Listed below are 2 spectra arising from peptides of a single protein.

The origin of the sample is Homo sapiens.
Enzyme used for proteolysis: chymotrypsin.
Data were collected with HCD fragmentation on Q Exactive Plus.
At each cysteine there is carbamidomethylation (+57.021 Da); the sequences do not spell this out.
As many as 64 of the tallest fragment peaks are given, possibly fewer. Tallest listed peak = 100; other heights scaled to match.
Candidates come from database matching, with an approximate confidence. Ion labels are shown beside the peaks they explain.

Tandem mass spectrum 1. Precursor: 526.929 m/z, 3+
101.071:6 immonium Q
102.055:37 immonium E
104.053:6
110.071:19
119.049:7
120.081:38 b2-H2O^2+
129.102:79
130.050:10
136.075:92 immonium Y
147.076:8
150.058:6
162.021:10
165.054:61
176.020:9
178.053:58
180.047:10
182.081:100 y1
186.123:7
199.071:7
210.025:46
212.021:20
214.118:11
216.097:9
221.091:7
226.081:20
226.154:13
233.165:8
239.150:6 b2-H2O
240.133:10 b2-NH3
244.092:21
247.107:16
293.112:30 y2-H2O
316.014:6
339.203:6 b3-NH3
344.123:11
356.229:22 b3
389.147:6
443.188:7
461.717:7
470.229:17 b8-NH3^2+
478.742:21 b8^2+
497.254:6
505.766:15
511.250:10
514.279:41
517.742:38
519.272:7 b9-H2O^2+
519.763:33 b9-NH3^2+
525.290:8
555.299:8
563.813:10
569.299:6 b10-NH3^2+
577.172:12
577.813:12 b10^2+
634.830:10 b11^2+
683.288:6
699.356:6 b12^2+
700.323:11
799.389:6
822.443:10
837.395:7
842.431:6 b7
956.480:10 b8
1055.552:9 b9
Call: KQVKDNENVVNEY [secure, 99%]

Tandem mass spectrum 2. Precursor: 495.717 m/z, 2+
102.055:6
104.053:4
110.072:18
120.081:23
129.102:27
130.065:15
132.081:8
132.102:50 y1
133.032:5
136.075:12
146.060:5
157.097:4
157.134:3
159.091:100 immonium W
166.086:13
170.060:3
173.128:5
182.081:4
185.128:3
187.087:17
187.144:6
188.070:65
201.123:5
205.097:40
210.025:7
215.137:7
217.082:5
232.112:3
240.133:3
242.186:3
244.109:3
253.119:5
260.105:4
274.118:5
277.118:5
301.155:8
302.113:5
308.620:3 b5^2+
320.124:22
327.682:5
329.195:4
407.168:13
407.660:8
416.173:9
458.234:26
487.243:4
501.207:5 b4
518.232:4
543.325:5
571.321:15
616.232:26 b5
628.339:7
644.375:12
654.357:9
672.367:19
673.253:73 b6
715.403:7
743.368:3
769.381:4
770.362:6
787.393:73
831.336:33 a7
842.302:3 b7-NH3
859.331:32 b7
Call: DRDNDGWL [probable, 95%]

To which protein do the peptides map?
Fibrinogen beta chain (FGB, P02675).

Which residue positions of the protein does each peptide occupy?
KQVKDNENVVNEY (160-172), DRDNDGWL (409-416).

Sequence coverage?
21 of 491 residues, which is 4%.